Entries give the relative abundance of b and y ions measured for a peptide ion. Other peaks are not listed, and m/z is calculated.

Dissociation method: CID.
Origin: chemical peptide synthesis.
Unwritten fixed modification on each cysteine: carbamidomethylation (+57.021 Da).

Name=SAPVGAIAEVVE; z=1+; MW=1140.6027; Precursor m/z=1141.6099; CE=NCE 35
596.340 0.11 "b7"
659.361 0.02 "y6"
667.377 0.08 "b8"
787.420 0.03 "y8"
796.420 0.26 "b9"
895.488 1.00 "b10"
983.541 0.48 "y10"
994.557 0.53 "b11"

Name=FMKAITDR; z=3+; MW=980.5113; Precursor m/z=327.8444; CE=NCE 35
175.119 0.08 "y1"
196.100 0.17 "y3^2+"
239.628 0.02 "b4^2+"
252.642 0.03 "y4^2+"
279.116 0.10 "b2"
290.146 0.24 "y2"
296.170 0.19 "b5^2+"
346.694 0.07 "b6^2+"
352.208 0.41 "y6^2+"
391.194 0.98 "y3"
404.207 0.03 "b7^2+"
407.211 0.03 "b3"
417.729 1.00 "y7^2+"
478.248 0.10 "b4"
504.278 0.03 "y4"
575.315 0.10 "y5"
591.332 0.08 "b5"

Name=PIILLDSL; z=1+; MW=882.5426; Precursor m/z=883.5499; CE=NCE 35
324.228 0.36 "b3"
334.161 0.02 "y3"
437.312 0.66 "b4"
447.245 0.02 "y4"
550.396 0.64 "b5"
560.329 0.22 "y5"
665.423 1.00 "b6"
673.413 0.15 "y6"
752.455 0.65 "b7"

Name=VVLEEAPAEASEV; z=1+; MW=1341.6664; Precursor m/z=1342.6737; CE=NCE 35
570.313 0.01 "b5"
641.350 0.13 "b6"
702.330 0.97 "y7"
738.403 0.08 "b7"
773.368 0.22 "y8"
809.440 0.15 "b8"
902.410 0.07 "y9"
938.483 0.62 "b9"
1009.520 0.91 "b10"
1031.453 0.09 "y10"
1096.552 0.38 "b11"
1144.537 0.19 "y11"
1225.595 1.00 "b12"
1243.605 0.02 "y12"

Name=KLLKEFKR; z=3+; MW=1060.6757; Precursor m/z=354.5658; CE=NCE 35
175.119 0.14 "y1"
225.645 0.79 "y3^2+"
410.756 0.57 "y6^2+"
444.289 0.14 "b7^2+"
450.282 0.14 "y3"
467.298 1.00 "y7^2+"

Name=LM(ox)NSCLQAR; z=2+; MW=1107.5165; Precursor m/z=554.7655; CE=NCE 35
175.119 0.03 "y1"
244.153 0.04 "y4^2+"
246.156 0.11 "y2"
261.127 0.21 "b2"
374.215 0.17 "y3"
375.170 0.07 "b3"
424.706 0.02 "y7^2+"
462.202 0.07 "b4"
487.299 0.13 "y4"
498.223 0.21 "y8^2+"
622.232 0.04 "b5"
647.329 0.20 "y5"
734.361 0.20 "y6"
735.316 0.08 "b6"
848.404 1.00 "y7"
863.375 0.05 "b7"
934.412 0.04 "b8"
995.440 0.02 "y8"

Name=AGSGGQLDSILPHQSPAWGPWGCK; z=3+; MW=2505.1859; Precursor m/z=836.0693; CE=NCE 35
307.143 0.02 "y2"
330.141 0.03 "b5"
352.663 0.01 "y6^2+"
445.703 0.03 "y7^2+"
458.199 0.04 "b6"
481.221 0.02 "y8^2+"
529.747 0.06 "y9^2+"
550.244 0.03 "y4"
571.283 0.09 "b7"
573.263 0.04 "y10^2+"
617.315 0.03 "b13^2+"
637.293 0.04 "y11^2+"
647.297 0.08 "y5"
681.344 0.09 "b14^2+"
686.310 0.14 "b8"
704.318 0.17 "y6"
705.822 0.19 "y12^2+"
724.860 0.16 "b15^2+"
754.349 1.00 "y13^2+"
773.342 0.11 "b9"
808.905 0.23 "b17^2+"
810.891 0.69 "y14^2+"
867.433 0.21 "y15^2+"
886.427 0.14 "b10"
890.398 0.09 "y7"
901.945 0.07 "b18^2+"
910.949 0.52 "y16^2+"
930.455 0.07 "b19^2+"
961.435 0.08 "y8"
968.462 0.81 "y17^2+"
978.982 0.04 "b20^2+"
999.511 0.16 "b11"
1025.004 0.79 "y18^2+"
1058.488 0.21 "y9"
1072.021 0.09 "b21^2+"
1089.033 0.14 "y19^2+"
1096.563 0.05 "b12"
1100.532 0.05 "b22^2+"
1117.544 0.22 "y20^2+"
1145.520 0.19 "y10"
1180.547 0.04 "b23^2+"
1189.571 0.08 "y22^2+"
1218.082 0.02 "y23^2+"
1233.622 0.03 "b13"
1273.578 0.06 "y11"
1410.637 0.03 "y12"
1507.690 0.04 "y13"

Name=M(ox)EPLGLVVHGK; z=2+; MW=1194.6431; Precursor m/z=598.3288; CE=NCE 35
204.134 0.03 "y2"
277.085 0.17 "b2"
341.193 0.07 "y3"
374.138 0.01 "b3"
440.262 0.07 "y4"
460.290 0.28 "y9^2+"
487.222 0.06 "b4"
539.330 0.11 "y5"
544.244 0.09 "b5"
652.414 0.04 "y6"
657.328 0.07 "b6"
709.436 0.15 "y7"
756.396 0.05 "b7"
822.520 0.02 "y8"
855.464 0.06 "b8"
919.572 1.00 "y9"
992.523 0.10 "b9"
1048.615 0.02 "y10"
1049.545 0.02 "b10"

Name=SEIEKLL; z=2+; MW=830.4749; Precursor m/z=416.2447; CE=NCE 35
132.102 0.04 "y1"
217.082 0.55 "b2"
245.186 0.02 "y2"
308.207 0.06 "y5^2+"
330.166 0.09 "b3"
350.697 0.03 "b6^2+"
373.281 0.07 "y3"
459.209 0.04 "b4"
502.324 0.27 "y4"
587.304 0.04 "b5"
615.408 1.00 "y5"
700.388 0.18 "b6"

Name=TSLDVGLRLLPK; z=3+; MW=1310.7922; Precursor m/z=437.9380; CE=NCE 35
189.087 0.11 "b2"
244.166 0.01 "y2"
398.774 0.04 "y7^2+"
417.198 0.65 "b4"
448.308 0.14 "y8^2+"
505.821 0.17 "y9^2+"
562.364 1.00 "y10^2+"
605.880 0.23 "y11^2+"

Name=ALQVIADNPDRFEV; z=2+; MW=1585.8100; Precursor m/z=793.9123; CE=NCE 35
313.187 0.02 "b3"
394.197 0.02 "y3"
412.255 0.03 "b4"
525.340 0.03 "b5"
596.377 0.03 "b6"
597.317 0.05 "b11^2+"
665.325 0.01 "y5"
670.852 0.10 "b12^2+"
701.852 0.02 "y12^2+"
711.404 0.03 "b7"
735.373 1.00 "b13^2+"
762.378 0.08 "y6"
825.446 0.03 "b8"
876.421 0.03 "y7"
991.448 0.05 "y8"
1062.485 0.06 "y9"
1175.569 0.02 "y10"
1193.627 0.10 "b11"
1274.638 0.01 "y11"
1340.696 0.05 "b12"

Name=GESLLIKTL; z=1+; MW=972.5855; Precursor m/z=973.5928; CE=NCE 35
361.245 0.14 "y3"
387.187 0.06 "b4"
474.329 0.07 "y4"
500.271 0.29 "b5"
587.413 0.03 "y5"
613.356 0.52 "b6"
700.497 0.03 "y6"
741.451 0.08 "b7"
787.529 0.12 "y7"
842.498 1.00 "b8"

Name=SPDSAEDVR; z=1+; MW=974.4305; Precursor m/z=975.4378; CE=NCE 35
274.187 0.10 "y2"
389.214 0.04 "y3"
587.231 0.02 "b6"
589.294 0.02 "y5"
676.326 1.00 "y6"
702.258 0.04 "b7"
791.353 0.73 "y7"
801.326 0.05 "b8"
888.406 0.02 "y8"